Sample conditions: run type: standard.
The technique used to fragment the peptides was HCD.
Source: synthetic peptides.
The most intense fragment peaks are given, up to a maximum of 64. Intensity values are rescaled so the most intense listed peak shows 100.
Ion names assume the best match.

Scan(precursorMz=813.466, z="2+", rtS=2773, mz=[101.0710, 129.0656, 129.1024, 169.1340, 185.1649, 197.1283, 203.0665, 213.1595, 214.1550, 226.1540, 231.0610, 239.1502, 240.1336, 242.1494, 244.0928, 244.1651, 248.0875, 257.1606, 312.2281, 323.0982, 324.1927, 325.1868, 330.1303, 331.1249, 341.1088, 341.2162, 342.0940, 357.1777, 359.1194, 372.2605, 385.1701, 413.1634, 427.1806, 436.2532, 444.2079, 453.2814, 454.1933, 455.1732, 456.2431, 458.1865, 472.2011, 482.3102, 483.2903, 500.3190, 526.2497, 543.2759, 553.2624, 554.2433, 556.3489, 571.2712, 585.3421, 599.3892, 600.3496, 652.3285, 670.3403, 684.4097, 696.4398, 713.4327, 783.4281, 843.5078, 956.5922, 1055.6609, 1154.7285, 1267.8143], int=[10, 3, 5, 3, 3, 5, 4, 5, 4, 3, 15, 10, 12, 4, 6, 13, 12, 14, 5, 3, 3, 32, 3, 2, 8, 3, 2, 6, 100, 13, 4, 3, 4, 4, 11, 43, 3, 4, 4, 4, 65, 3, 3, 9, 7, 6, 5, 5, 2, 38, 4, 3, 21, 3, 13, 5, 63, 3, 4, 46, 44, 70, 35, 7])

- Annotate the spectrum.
  244.1651: y2 +PK | 372.2605: y3 +K | 500.3190: y4 +Q | 599.3892: y5 +V | 696.4398: y6 +P | 843.5078: y7 +F | 956.5922: y8 +L | 1055.6609: y9 +V | 1154.7285: y10 +V | 1267.8143: y11 +L | 231.0610: b2 +DD | 359.1194: b3 +Q | 472.2011: b4 +L | 571.2712: b5 +V | 670.3403: b6 +V | 783.4281: b7 +L | 129.1024: y1-18 | 226.1540: y2-18 | 482.3102: y4-18 | 483.2903: y4-17 | 341.1088: b3-18 | 342.0940: b3-17 | 454.1933: b4-18 | 455.1732: b4-17 | 553.2624: b5-18 | 554.2433: b5-17 | 652.3285: b6-18 | 203.0665: a2 | 331.1249: a3 | 444.2079: a4 | 543.2759: a5 | 169.1340: internal PV-28 | 185.1649: internal LV-28 | 197.1283: internal PV | 213.1595: internal LV | 214.1550: internal QL-28 | 242.1494: internal QL | 244.0928: internal DQ | 257.1606: internal QK | 312.2281: internal LVV | 325.1868: internal PVQ | 341.2162: internal QLV | 357.1777: internal DQL | 453.2814: internal PVQK | 456.2431: internal DQLV | 101.0710: imm Q

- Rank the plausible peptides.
  DDQLVVLFPVQKPK, confident

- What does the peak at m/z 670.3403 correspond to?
  The ion at m/z 670.3403 is b6, corresponding to the first 6 residues (DDQLVV), charge 1+.

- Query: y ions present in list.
  y2, y3, y4, y5, y6, y7, y8, y9, y10 and y11.

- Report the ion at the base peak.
  m/z 359.1194 corresponds to b3, i.e. the first 3 residues (DDQ), charge 1+.

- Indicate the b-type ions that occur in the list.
  b2, b3, b4, b5, b6 and b7.